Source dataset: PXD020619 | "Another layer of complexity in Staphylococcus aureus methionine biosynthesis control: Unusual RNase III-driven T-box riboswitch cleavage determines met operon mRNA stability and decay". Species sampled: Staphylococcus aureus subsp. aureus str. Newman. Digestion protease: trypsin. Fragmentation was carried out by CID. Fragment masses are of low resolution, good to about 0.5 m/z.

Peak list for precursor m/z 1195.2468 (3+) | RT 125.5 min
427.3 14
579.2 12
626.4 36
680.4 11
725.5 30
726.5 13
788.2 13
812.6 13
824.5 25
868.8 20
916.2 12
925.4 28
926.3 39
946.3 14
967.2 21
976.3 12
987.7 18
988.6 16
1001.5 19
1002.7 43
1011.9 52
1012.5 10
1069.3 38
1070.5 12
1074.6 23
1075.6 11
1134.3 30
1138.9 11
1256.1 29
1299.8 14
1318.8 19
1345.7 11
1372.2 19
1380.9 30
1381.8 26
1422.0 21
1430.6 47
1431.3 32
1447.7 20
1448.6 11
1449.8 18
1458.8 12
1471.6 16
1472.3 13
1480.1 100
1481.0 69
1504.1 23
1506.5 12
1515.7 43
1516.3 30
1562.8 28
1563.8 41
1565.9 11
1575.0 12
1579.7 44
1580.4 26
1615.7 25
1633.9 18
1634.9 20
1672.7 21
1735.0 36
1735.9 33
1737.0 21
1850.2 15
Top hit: K(+8.01)VDLDTHAITDQIDYLTADEEDSYVVAQANSK(+8.01) - 0.99
Modified residues: a heavy SILAC label on K1 and a heavy SILAC label on K32 | Calculated mass: 3582.7184 Da | Error: +0.0 ppm | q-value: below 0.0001 | Protein match: DNA-directed RNA polymerase subunit beta (rpoB, A6QEJ4) | Position in protein: 548-579
Fragment ions:
y4: 427.3
y6: 626.4
b6: 680.4
y7: 725.5
y7 M+1: 726.5
y8: 824.5
b16 2+: 925.4
b17-H2O 2+: 967.2
b17 2+: 976.3
y9: 987.7
b9: 1001.5
y27 3+ or b18-H2O 2+: 1002.7
b18 2+: 1011.9
b19 2+: 1069.3
y10: 1074.6
y10 M+1: 1075.6
y12: 1318.8
b12: 1345.7
b24 2+: 1380.9
b25 2+: 1430.6
y13: 1447.7
y13 M+1: 1448.6
b13: 1458.8
b26 2+: 1480.1
b27-H2O 2+: 1506.5
b27 2+: 1515.7
y14: 1562.8
b28 2+: 1579.7
y15: 1633.9
y15 M+1: 1634.9
y16: 1735.0
y16 M+1: 1735.9